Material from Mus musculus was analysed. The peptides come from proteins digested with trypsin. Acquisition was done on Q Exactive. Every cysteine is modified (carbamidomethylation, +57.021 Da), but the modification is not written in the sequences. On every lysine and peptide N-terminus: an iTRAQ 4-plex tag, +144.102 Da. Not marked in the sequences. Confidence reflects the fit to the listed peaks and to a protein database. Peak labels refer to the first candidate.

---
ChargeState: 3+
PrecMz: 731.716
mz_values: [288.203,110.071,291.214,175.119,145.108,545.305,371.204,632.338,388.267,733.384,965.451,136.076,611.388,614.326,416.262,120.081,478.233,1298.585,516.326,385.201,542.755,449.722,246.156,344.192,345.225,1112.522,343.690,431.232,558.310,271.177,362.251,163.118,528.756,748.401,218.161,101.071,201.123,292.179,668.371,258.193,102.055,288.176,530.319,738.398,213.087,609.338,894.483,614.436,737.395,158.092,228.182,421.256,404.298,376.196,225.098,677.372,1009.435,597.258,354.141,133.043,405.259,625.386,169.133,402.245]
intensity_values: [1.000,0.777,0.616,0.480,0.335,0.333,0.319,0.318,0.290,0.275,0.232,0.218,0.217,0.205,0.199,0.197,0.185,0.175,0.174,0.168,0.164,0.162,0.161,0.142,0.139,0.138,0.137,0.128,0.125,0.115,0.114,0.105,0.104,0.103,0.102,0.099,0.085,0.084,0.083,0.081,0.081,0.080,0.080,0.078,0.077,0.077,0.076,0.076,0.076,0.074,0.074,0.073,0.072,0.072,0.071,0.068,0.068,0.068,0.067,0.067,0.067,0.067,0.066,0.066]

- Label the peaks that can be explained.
  y1 +R = 175.119; y2 +L = 288.203; y5 +TGY = 609.338; y6 +Q = 737.395; b1 +L = 258.193; b2 +Y = 421.256; b3 +H = 558.310; b4^2 +Q = 343.690; y1-NH3 = 158.092; y2-NH3 = 271.177; a3 = 530.319; imm(Q) = 101.071; imm(E) = 102.055; imm(H) = 110.071; imm(Y) = 136.076; cleaved tag = 145.108

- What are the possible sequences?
  LYHQLEQETGIQTGYLR 0.99

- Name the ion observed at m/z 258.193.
  Identity of m/z 258.193: b1 - the first residue (L), charge 1+.